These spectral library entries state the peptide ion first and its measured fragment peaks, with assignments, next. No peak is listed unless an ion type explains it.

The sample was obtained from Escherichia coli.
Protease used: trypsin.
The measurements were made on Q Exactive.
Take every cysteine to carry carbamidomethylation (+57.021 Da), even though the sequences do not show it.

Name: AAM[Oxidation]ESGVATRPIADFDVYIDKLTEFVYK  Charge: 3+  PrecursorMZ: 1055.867
129.10 39 y1-H2O
136.08 48 imm(Y)
147.11 41 y1
226.12 27 b3-CH4SO
277.08 21 internal-M[Oxidation]E
290.12 36 b3
310.18 100 y2
409.24 31 y3
556.31 30 y4
685.35 26 y5
786.40 35 y6
899.49 38 y7
990.46 25 b10
1027.58 30 y8
1034.53 20 precursor-CH4SO^3
1034.87 51 precursor-CH4SO^3 13C
1142.61 38 y9
1143.61 52 y9 13C
1255.69 47 y10
1374.21 22 y24^2
1374.72 57 y24^2 13C
1386.67 20 b14
1418.76 33 y11
1648.77 22 b16
1649.76 27 b16 13C
Assignment confidence: 99%

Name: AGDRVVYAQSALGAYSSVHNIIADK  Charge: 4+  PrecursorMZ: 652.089
129.10 14 y1-H2O
136.08 44 imm(Y)
147.11 15 y1
262.14 10 y2
333.18 17 y3
381.20 11 b7^2
446.26 12 y4
598.33 28 b6
623.83 20 y11^2
687.85 43 y13^2
744.40 17 y14^2
761.39 29 b7
810.44 100 y7
832.43 26 b8
960.49 11 b9
996.54 11 y9
1083.58 15 y10
1118.56 10 b11
Assignment confidence: 99%